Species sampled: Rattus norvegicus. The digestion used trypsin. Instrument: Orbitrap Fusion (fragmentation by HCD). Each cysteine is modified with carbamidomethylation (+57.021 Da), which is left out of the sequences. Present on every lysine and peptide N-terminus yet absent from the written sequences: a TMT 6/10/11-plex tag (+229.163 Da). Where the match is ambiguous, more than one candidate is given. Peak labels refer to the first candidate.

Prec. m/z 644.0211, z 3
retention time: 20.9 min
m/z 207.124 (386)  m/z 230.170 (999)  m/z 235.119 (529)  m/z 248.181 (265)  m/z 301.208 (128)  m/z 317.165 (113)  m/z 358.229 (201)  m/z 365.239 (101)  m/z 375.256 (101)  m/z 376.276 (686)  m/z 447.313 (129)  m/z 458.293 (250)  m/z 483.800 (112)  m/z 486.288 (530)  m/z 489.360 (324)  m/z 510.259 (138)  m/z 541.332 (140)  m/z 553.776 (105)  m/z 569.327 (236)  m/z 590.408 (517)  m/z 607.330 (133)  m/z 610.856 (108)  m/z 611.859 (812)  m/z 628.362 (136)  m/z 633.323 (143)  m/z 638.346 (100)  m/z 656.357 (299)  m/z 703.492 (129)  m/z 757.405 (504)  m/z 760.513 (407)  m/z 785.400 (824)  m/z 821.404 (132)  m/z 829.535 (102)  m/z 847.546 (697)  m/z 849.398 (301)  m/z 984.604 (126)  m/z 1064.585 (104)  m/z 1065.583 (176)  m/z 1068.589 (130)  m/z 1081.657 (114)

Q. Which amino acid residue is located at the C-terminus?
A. K = lysine.

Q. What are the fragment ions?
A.
230.170 → whole tag
785.400 → b6-CH4SO
847.546 → y6
376.276 → y1
486.288 → b3
235.119 → int. PH
590.408 → y3
760.513 → y5
207.124 → int. PH-CO
489.360 → y2
849.398 → b6
656.357 → b5-CH4SO
458.293 → a3
569.327 → b4-CH4SO
358.229 → b2
633.323 → b4
541.332 → y8++
821.404 → a6
703.492 → y4
301.208 → b1
984.604 → y7
1081.657 → y8
483.800 → y7-H2O++
829.535 → y6-H2O
638.346 → precursor-NH3+++

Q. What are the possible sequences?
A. AGQM[+15.9949]SEPHSGLTLK
Certainty: 99%
Other possibilities: n/a